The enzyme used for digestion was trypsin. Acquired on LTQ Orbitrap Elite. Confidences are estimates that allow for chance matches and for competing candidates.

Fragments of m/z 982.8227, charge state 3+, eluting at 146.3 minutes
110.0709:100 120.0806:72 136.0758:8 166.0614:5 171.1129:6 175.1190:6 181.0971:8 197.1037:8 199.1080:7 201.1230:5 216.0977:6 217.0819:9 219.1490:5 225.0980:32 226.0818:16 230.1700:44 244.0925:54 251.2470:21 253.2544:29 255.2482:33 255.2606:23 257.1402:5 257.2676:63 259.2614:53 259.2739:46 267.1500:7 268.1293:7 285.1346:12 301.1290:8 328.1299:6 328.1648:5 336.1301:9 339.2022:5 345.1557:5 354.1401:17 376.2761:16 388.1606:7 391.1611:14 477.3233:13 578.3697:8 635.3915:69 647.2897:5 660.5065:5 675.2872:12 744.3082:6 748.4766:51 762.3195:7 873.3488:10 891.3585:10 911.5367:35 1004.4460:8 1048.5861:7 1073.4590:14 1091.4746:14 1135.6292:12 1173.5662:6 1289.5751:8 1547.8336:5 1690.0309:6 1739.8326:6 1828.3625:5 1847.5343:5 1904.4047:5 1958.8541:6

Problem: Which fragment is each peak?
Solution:
110.0709,immonium H
120.0806,immonium F
136.0758,immonium Y
171.1129,internal-IG
181.0971,internal-PT-H2O
197.1037,internal-HS-CO
199.1080,internal-PT
201.1230,internal-IS
216.0977,a2
217.0819,internal-SE
225.0980,internal-HS
226.0818,b2-H2O
230.1700,tag ion
244.0925,b2
257.1402,internal-FH-CO
285.1346,internal-FH
301.1290,internal-HY
336.1301,internal-HSE-H2O
354.1401,internal-HSE
376.2761,y1
388.1606,internal-SHY
391.1611,b3
477.3233,y2
578.3697,y3
635.3915,y4
647.2897,a5
675.2872,b5
744.3082,b6-H2O
748.4766,y5
762.3195,b6
873.3488,b7-H2O
891.3585,b7
911.5367,y6
1004.4460,b8
1073.4590,b9-H2O
1091.4746,b9
1135.6292,y8
1289.5751,b11

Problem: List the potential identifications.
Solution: ENFFHSEISPTFFVESHYIGTTK(+229.16) (confident, 99%)

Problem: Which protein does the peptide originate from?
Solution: Vitellogenin (MGAL_10B083961, A0A8B6F3S5), residues 1015 to 1037.